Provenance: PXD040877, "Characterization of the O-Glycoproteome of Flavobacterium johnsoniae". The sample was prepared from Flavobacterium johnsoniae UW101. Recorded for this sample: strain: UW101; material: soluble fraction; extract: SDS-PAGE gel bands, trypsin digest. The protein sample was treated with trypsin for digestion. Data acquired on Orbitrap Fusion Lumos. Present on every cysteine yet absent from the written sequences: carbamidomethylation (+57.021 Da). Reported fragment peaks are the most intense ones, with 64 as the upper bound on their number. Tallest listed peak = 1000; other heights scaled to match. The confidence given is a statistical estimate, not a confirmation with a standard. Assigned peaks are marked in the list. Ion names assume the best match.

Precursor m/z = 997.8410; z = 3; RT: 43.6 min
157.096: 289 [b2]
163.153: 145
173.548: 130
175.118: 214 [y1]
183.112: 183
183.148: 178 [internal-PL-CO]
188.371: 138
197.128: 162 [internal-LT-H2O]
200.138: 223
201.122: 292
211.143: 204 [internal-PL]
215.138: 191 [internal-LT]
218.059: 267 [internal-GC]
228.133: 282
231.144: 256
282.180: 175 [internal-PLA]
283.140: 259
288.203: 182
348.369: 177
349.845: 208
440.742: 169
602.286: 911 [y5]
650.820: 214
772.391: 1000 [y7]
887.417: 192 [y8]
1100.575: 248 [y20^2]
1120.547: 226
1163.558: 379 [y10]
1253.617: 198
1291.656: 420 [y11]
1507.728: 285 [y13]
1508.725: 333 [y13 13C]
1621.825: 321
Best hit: GVGCIAFSPLAQGLLTDKYLN[Deamidated]GIPENSR (prob. 90%)
Modifications: deamidation on N21; Mass error: -5.3 ppm; Intensity explained: 60%; Bonds covered: 9 of 27; Protein match: Aldo/keto reductase (Fjoh_4960, A5FA12); Position in protein: 204-231; Protein's organism: Flavobacterium johnsoniae; Neutral mass: 2990.501 Da